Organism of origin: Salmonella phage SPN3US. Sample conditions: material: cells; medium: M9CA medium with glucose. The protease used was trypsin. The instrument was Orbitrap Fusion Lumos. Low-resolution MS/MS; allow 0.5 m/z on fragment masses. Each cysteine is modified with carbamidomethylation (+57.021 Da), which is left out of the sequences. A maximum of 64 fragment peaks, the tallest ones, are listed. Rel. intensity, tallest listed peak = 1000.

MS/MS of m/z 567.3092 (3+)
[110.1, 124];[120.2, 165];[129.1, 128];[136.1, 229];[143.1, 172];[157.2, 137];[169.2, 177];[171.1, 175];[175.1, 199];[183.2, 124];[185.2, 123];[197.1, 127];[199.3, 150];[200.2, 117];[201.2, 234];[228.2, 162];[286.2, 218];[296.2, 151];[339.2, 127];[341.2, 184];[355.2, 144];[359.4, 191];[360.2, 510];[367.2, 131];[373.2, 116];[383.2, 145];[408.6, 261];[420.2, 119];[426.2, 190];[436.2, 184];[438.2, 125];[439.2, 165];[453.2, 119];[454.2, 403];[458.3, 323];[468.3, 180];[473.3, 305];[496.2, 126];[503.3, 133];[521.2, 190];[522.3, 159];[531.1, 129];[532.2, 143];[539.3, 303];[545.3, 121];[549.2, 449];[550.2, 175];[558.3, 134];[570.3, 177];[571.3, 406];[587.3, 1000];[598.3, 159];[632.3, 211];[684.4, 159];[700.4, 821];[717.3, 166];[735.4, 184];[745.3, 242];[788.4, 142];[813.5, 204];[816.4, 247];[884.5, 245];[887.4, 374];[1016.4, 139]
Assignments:
175.1 y1 +R
360.2 y3 +GQ
473.3 y4 +I
587.3 y5 +N
700.4 y6 +L
813.5 y7 +I
884.5 y8 +A
171.1 b2 +VA
286.2 b3 +D
632.3 b5 +W(diox)Q
745.3 b6 +I
816.4 b7 +A
408.6 b7++
887.4 b8 +A
570.3 y5-NH3
143.1 a2
717.3 a6
Assignment: VADW(diox)QIAAILNIGQR (probable, 85%)
Modifications: dioxidation on W4
Formula: C75H122N22O23
Mass error: +0.3 ppm
Bonds covered: 11 of 14